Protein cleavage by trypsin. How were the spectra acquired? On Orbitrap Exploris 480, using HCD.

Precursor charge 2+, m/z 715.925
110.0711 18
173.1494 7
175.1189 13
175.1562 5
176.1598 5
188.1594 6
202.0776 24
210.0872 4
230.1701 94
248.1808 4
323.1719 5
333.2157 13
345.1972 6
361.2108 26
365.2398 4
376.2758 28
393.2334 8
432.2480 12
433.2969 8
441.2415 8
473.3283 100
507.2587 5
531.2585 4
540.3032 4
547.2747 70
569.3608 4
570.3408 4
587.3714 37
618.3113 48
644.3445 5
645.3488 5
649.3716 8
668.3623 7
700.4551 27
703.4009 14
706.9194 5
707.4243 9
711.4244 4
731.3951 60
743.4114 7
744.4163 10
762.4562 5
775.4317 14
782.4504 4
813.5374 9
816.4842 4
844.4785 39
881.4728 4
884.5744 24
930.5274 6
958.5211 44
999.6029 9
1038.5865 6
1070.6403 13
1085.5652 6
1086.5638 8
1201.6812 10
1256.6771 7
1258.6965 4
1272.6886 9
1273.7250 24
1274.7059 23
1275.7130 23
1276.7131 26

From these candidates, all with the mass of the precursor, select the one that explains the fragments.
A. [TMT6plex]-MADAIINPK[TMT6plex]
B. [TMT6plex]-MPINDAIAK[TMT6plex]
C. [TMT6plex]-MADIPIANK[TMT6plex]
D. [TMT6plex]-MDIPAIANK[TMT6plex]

Pick A, [TMT6plex]-MADAIINPK[TMT6plex].

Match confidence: firm, 99%
Interpreted peaks:
ion	m/z
y(2)	473.3283
intact tag	230.1701
b(3)	547.2747
b(5)	731.3951
b(4)	618.3113
b(7)	958.5211
b(6)	844.4785
y(3)	587.3714
y(1)	376.2758
y(4)	700.4551
b(1)	361.2108
y(6)	884.5744
a(5)	703.4009
a(1)	333.2157
y(8)	1070.6403
b(2)	432.2480
y(7)	999.6029
y(5)	813.5374
p-H2O 2+ isotope	707.4243
a(7)	930.5274
p-H2O 2+	706.9194
y(3)-H2O	569.3608
y(3)-NH3	570.3408
a(6)	816.4842